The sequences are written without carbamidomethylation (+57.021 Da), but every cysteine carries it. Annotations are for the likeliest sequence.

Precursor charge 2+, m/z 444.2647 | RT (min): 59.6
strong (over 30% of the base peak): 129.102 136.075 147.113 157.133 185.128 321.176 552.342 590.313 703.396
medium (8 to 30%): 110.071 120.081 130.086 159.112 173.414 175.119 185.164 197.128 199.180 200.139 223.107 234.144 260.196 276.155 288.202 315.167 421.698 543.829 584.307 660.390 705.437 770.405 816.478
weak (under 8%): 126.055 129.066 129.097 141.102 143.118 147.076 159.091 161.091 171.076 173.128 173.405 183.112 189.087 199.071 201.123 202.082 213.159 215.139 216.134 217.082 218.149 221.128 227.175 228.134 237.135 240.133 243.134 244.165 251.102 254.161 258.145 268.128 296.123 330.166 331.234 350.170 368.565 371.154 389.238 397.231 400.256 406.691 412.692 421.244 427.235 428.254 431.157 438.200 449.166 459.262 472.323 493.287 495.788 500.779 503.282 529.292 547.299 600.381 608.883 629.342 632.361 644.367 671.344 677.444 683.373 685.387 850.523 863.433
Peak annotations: 129.102 [y1-H2O]; 130.086 [y1-NH3]; 147.113 [y1]; 157.133 [a2]; 185.128 [b2]; 258.145 [y2-H2O]; 276.155 [y2]; 315.167 [int LSN]; 389.238 [y3]; 503.282 [y4]; 590.313 [y5]; 685.387 [y6-H2O]; 703.396 [y6]; 816.478 [y7]
Candidates: {"ALLSNIEK": 0.99}
Monoisotopic mass: 886.5124 Da; Backbone bonds with an ion: 7 of 7; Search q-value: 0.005

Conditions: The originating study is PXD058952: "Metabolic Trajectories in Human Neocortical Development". The sample material stems from Homo sapiens. The proteins underwent trypsin digestion. The peptide ions were fragmented by HCD; the mass spectrometer was Orbitrap Fusion.